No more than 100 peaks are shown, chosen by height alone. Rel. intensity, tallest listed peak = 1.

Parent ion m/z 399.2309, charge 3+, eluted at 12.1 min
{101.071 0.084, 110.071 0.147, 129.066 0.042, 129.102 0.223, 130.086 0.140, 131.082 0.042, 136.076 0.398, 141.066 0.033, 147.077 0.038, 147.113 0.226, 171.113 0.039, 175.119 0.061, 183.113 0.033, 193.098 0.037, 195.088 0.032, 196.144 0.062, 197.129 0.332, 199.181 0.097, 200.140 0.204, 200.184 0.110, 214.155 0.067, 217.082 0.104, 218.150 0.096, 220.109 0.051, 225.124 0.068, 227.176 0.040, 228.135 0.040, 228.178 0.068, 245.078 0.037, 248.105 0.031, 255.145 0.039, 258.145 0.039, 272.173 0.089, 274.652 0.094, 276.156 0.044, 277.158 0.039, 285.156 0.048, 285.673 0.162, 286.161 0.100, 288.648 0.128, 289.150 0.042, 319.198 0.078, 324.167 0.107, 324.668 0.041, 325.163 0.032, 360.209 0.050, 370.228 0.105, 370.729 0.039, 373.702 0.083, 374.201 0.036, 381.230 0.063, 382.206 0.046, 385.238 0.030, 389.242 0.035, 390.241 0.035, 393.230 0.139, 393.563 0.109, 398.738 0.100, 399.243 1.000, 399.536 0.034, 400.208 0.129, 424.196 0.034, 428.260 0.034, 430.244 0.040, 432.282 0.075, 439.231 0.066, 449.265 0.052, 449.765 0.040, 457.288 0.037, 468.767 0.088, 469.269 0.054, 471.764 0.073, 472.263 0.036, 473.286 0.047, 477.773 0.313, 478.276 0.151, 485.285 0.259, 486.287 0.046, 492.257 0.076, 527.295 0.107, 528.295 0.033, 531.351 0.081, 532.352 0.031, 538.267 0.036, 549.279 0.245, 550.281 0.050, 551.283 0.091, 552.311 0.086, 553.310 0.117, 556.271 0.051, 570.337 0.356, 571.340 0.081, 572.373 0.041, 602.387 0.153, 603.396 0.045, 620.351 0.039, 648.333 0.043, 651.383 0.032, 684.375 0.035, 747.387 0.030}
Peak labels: 147.11 y1; 218.15 y2; 319.20 y3; 432.28 y4; 531.35 y5; 602.39 y6; 370.23 y7 2+; 449.27 y9 2+; 477.77 y10 2+; 129.10 y1-H2O; 130.09 y1-NH3; 200.14 y2-H2O; 468.77 y10-H2O 2+; 225.12 b2-NH3; 382.21 b4-H2O; 439.23 b5-H2O; 288.65 b6-H2O 2+; 324.17 b7-H2O 2+; 373.70 b8-H2O 2+; 430.24 b9-H2O 2+; 101.07 a1; 214.16 a2; 393.23 p-H2O 3+; 110.07 imm H; 289.15 b6-H2O 2+ iso1; 324.67 b7-H2O 2+ iso1; 370.73 y7 2+ iso1; 374.20 b8-H2O 2+ iso1; 393.56 p-H2O 3+ iso1; 449.77 y9 2+ iso1; 469.27 y10-H2O 2+ iso1; 478.28 y10 2+ iso1; 532.35 y5 iso1; 603.40 y6 iso1
Peptide: QLGTGHAVLTAK - confident, 99%
Mods: none
Error: -1.0 ppm
Intensity explained: 36%
Cleavages seen: 9 of 11
Protein: Bifunctional protein GlmU (MMP1076, Q6LYB5)
Residues: 77-88
Protein's organism: Methanococcus maripaludis
Observed mass: 1194.671 Da
Stretches of unproven order: Q1-L2, T4-G5

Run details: Species in the dataset: Nitratidesulfovibrio vulgaris str. Hildenborough and Methanococcus maripaludis S2. Sample conditions: treatment: monoculture; material: whole cells; medium: CCMA medium, anaerobic, 37 °C; time: stationary phase. The digesting enzyme was trypsin. The fragmentation method was HCD, and the measurements were made on Orbitrap Exploris 480.